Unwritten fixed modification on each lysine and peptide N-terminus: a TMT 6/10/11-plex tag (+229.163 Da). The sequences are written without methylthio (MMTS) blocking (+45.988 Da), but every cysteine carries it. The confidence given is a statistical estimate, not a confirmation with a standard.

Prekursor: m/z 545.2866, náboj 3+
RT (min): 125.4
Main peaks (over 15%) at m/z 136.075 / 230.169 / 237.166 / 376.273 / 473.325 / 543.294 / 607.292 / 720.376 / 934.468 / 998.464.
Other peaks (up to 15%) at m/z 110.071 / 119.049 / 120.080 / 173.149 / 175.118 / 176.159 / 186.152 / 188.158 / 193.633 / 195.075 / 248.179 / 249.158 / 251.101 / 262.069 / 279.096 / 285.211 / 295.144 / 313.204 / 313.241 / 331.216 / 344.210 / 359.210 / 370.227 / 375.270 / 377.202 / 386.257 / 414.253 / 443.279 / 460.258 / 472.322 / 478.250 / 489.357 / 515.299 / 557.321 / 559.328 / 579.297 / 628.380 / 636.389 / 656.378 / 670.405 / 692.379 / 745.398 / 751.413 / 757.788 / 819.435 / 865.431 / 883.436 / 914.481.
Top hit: M[Oxidation]TELYDYPK
Match confidence: 0.99
Modifications: oxidation on M1 | Formula: C69[13C]8H118N12[15N]2O22S | Calculated monoisotopic mass: 1632.8475 Da | Precursor error: -5.8 ppm | Neutral mass: 1632.838 Da
Annotation:
136.08 → imm(Y)
473.33 → y2
230.17 → whole tag
376.27 → y1
934.47 → b6-CH4SO
720.38 → b4
998.46 → b6
607.29 → b3
237.17 → y2++
543.29 → b3-CH4SO
656.38 → b4-CH4SO
377.20 → b1
414.25 → b2-CH4SO
279.10 → internal YD
478.25 → b2
251.10 → internal YD-CO
636.39 → y3
751.41 → y4
883.44 → b5
579.30 → a3
819.44 → b5-CH4SO
692.38 → a4
914.48 → y5
865.43 → b5-H2O

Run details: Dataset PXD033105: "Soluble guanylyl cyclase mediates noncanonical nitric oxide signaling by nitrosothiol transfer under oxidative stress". Species in the dataset: Mus musculus and Rattus norvegicus. Protease: trypsin. The mass spectrometer used for acquisition was Q Exactive HF.